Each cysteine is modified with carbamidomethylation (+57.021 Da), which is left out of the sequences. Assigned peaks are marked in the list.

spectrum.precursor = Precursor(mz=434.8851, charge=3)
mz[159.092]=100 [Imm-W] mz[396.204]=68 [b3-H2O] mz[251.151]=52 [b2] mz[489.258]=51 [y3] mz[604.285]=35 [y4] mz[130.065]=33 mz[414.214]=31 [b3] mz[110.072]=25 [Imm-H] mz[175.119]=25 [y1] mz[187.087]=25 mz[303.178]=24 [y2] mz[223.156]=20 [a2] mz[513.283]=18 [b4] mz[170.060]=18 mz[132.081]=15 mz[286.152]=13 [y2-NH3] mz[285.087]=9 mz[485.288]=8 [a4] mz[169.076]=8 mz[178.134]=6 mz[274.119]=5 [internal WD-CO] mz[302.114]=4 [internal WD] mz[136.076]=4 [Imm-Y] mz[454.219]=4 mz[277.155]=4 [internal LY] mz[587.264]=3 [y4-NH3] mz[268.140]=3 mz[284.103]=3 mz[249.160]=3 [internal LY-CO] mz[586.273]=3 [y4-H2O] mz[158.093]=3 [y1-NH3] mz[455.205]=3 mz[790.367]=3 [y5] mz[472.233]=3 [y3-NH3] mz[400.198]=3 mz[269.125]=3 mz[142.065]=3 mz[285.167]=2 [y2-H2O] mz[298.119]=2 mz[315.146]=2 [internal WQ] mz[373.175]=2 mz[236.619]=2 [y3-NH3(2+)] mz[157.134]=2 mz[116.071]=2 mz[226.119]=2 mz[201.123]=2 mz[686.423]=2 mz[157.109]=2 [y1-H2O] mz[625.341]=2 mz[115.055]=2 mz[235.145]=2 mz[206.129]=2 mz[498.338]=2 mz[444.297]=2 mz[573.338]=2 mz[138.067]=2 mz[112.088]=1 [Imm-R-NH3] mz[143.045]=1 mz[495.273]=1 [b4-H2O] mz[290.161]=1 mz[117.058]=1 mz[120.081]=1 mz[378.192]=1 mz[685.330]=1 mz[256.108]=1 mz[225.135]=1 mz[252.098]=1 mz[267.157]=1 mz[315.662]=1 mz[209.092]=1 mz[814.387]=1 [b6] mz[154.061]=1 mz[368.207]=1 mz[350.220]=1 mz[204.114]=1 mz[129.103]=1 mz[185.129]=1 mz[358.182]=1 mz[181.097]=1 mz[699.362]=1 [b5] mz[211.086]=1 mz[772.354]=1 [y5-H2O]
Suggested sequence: HLYVWDWQR
How sure: near certain
Molecular formula: C63H83N17O14; Mass error: +2.2 ppm; Bond coverage: 7 of 8; Protein: Methanethiol oxidase (SELENBP1, Q13228); Position in protein: 227-235; Neutral mass: 1301.633 Da; Residues the ladder does not order: H1-L2

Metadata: The sample was taken from Homo sapiens. These are HCD spectra.